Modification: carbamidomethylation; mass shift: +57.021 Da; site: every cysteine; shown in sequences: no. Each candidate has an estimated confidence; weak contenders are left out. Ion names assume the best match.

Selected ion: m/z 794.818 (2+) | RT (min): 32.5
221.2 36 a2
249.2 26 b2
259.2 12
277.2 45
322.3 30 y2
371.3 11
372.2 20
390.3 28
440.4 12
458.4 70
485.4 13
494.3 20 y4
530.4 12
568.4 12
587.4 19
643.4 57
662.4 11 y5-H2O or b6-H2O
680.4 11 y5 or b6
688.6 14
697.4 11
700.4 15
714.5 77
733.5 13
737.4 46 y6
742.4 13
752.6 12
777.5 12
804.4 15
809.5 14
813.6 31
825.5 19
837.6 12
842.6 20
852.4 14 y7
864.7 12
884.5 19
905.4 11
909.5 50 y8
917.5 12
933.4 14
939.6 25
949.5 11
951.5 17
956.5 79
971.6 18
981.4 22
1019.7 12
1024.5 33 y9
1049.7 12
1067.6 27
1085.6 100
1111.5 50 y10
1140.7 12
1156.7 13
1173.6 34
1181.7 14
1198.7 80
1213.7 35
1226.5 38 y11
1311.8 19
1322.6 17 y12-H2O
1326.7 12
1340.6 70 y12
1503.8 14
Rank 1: TFNDSDGDGWGDFR - 99%
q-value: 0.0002 | Order not shown by the fragments: T1-F2, G9-W10, G11-D12, F13-R14

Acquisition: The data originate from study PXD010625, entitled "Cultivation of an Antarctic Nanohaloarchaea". Enzyme: trypsin. Run on Orbitrap Fusion Lumos. Expect fragment mass errors of up to 0.5 m/z.